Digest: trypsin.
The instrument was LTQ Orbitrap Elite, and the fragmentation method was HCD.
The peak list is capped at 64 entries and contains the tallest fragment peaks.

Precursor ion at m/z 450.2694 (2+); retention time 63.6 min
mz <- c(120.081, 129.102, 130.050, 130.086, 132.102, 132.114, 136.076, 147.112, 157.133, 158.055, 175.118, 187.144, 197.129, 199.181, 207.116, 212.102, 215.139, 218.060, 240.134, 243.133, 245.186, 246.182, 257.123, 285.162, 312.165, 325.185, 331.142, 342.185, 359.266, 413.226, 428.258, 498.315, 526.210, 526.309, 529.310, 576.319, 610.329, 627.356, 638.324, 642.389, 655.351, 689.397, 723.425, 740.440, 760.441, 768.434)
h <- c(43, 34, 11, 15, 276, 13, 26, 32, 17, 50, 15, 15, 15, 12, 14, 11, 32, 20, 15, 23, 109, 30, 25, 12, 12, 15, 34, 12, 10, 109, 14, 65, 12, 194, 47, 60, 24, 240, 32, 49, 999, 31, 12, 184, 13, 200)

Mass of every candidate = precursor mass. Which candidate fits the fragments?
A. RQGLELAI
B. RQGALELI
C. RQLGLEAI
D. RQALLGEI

B

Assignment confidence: 99%
Peak labels:
132.102	y1
245.186	y2
342.185	b3
413.226	b4
207.116	b4²⁺
526.309	b5
655.351	b6
768.434	b7
638.324	b6-NH3
498.315	a5
627.356	a6
740.440	a7
215.139	internal LE-CO
243.133	internal LE
257.123	internal QGA